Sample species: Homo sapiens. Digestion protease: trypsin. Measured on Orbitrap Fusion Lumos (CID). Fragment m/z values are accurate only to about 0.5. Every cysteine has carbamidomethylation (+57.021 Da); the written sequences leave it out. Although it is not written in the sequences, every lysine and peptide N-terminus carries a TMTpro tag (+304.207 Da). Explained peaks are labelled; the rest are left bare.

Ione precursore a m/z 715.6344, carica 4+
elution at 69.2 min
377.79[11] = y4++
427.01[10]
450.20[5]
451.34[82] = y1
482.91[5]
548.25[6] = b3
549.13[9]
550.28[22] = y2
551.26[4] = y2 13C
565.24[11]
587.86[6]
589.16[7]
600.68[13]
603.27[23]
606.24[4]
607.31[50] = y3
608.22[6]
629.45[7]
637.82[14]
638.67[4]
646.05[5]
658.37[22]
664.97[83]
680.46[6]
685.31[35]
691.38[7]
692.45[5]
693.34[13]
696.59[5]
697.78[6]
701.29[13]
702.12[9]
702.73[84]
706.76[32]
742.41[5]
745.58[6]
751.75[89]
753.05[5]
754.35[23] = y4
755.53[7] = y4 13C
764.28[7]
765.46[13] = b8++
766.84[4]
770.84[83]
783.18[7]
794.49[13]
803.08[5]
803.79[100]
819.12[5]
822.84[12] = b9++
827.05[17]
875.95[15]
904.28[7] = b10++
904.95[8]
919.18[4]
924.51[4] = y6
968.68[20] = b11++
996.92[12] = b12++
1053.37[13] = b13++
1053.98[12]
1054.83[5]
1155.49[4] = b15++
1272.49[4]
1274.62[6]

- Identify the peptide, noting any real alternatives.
  DGAPYCEKDYQGLFGVK
Reliability: near certain

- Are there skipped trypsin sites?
  Number missed: 1, directly after K8.

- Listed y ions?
  y1, y2, y3, y4 and y6.

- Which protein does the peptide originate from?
  Actin-binding LIM protein 1 (ABLIM1, O14639), residues 268 to 284.

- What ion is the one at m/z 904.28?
  Peak m/z 904.28 -> b10++: the first 10 residues (DGAPYCEKDY), charge 2+.